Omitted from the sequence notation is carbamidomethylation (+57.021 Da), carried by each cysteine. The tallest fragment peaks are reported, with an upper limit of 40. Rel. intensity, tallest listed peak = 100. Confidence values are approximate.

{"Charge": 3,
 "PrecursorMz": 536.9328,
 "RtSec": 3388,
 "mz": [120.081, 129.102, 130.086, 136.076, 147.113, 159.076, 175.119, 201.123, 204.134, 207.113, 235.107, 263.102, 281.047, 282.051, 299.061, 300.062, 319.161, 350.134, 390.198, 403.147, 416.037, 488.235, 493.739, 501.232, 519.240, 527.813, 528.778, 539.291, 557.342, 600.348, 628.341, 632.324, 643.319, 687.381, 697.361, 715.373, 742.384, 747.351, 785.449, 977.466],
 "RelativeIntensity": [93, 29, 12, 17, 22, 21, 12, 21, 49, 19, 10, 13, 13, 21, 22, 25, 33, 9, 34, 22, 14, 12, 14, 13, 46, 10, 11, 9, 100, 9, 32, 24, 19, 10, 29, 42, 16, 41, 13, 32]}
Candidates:
  LRGETASFDIEAN[+0.9840]GK | 0.99
Modifications: deamidation on N13 | Matched intensity: 64% | Bonds covered: 9 of 14 | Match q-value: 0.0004 | Source protein: DNA-directed RNA polymerase subunit beta (rpoB, P0A8V4) | Residues: 246-260 | Observed mass: 1607.777 Da | Order not fixed by the main ion series: L1-A6
What each peak is: F immonium = 120.081, y1-H2O = 129.102, y1-NH3 = 130.086, y1 = 147.113, internal AS = 159.076, y2 = 204.134, internal SF-CO = 207.113, internal SF = 235.107, internal FD = 263.102, y3 = 319.161, internal SFD = 350.134, y4 = 390.198, y5-H2O = 501.232, y5 = 519.240, b5-H2O = 539.291, a6 = 600.348, b6 = 628.341, y6 = 632.324, a7 = 687.381, b7-H2O = 697.361, b7 = 715.373, y7 = 747.351, b9 = 977.466

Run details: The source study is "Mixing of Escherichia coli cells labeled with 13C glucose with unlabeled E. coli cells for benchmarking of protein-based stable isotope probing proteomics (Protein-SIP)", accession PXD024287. The sample was prepared from Escherichia coli. SDT lysis at 95 °C, FASP tryptic digestion; 400 ng peptides on a C18 precolumn and 50 cm PepMap C18 EASY-Spray column, 140 min gradient, Q Exactive Plus, MS1 resolution 70,000. Proteins were subjected to digestion with trypsin. Instrument: Q Exactive Plus, HCD.